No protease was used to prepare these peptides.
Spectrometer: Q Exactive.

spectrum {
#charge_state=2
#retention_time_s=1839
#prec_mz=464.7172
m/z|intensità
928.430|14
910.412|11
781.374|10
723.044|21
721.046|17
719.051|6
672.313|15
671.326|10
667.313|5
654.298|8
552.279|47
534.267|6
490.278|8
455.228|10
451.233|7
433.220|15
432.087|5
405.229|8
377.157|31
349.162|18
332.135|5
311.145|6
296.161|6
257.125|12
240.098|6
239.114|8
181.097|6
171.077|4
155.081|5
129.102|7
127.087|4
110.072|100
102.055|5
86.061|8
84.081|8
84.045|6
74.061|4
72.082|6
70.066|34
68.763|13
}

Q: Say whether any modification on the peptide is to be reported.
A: Yes. What should be reported: cyclisation to pyroglutamate on the N-terminus.

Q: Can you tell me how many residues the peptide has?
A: Peptide length = 8 residues.

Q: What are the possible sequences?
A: (pyro)-QQHPPTHT - 98%

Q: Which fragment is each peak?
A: {"Imm-P": 70.066, "Imm-T": 74.061, "a1": 84.045, "y1-18": 102.055, "Imm-H": 110.072, "y2-18": 239.114, "b2": 240.098, "y2": 257.125, "int PPT": 296.161, "a3": 349.162, "b3": 377.157, "int HPPT": 433.220, "y4": 455.228, "y5-18": 534.267, "y5": 552.279, "b6-18": 654.298, "y6-18": 671.326, "b6": 672.313, "prec": 928.430}

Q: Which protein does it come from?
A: Amelogenin, X isoform (AMELX, Q99217), residues 71 to 78.

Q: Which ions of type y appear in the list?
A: y2, y4 and y5.

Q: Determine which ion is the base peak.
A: The ion observed at m/z 110.072 is Imm-H. It represents the immonium ion of histidine.